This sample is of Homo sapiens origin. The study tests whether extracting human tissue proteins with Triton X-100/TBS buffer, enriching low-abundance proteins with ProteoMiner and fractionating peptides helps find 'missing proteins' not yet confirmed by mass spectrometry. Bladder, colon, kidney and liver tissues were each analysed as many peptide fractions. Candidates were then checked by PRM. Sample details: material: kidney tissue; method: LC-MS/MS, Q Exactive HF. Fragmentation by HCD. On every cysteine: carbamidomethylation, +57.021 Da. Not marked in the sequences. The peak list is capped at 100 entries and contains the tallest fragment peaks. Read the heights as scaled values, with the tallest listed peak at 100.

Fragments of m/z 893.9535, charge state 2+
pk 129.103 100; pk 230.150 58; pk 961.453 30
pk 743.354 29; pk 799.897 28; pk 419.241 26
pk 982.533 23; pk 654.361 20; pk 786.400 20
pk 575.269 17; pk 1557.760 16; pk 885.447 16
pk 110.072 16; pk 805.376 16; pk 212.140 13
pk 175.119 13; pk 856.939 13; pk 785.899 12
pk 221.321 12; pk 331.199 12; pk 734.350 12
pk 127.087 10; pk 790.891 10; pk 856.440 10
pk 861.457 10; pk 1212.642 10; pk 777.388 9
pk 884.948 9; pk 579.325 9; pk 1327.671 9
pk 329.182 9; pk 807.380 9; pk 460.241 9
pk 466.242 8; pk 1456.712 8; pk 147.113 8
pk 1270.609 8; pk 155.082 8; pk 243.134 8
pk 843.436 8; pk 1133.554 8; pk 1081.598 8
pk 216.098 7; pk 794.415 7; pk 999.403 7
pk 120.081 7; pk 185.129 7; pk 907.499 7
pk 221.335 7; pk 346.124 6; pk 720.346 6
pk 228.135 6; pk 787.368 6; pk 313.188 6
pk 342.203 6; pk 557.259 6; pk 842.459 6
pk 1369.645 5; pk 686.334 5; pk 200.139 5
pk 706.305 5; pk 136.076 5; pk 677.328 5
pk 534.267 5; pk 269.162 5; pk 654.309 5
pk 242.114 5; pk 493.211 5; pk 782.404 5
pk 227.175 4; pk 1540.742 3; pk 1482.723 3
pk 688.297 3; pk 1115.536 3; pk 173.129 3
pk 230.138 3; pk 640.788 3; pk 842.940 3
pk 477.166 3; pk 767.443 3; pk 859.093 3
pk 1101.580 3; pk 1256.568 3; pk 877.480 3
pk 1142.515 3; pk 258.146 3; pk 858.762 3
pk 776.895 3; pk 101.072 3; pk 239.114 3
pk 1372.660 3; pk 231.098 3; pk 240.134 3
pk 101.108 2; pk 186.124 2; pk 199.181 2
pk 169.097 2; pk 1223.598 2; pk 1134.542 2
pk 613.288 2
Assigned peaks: 654.361 is y_6, 767.443 is y_7 +L, 982.533 is y_9 +SQ, 1081.598 is y_10 +V, 1212.642 is y_11 +M, 1327.671 is y_12 +D, 1456.712 is y_13 +E, 1557.760 is y_14 +T, 843.436 is y_15++ +K, 230.150 is b_2 +TK, 331.199 is b_3 +T, 460.241 is b_4 +E, 575.269 is b_5 +D, 706.305 is b_6 +M, 805.376 is b_7 +V, 1133.554 is b_10 +SQL, 1270.609 is b_11 +H, 686.334 is b_12++ +T, 743.354 is b_13++ +N, 799.897 is b_14++ +L, 856.440 is b_15++ +L, 720.346 is y_13-NH3++, 1540.742 is y_14-NH3, 212.140 is b_2-H2O, 313.188 is b_3-H2O, 557.259 is b_5-H2O, 688.297 is b_6-H2O, 787.368 is b_7-H2O, 1115.536 is b_10-H2O, 677.328 is b_12-H2O++, 734.350 is b_13-H2O++, 790.891 is b_14-H2O++, 777.388 is a_7, 884.948 is parent-H2O++, 885.447 is parent-NH3++, 199.181 is internal LL-CO, 200.139 is internal NL-CO, 216.098 is internal SQ, 227.175 is internal LL, 228.135 is internal NL, 231.098 is internal TE, 239.114 is internal HT, 329.182 is internal SQL, 346.124 is internal TED, 466.242 is internal SQLH, 477.166 is internal TEDM, 101.072 is imm(Q), 101.108 is imm(K), 110.072 is imm(H), 856.939 is b_15++ M+1
Best hit: TKTEDMVSQLHTNLLG
Confidence: 99%
Next best: -
Mods: none; Molecular formula: C75H127N21O27S; Calculated mass: 1785.8931 Da; Backbone bonds with an ion: 14 of 15; Protein: 3-oxoacyl-[acyl-carrier-protein] reductase (CBR4, Q8N4T8); Residues: 95-110; Precursor neutral mass: 1785.892 Da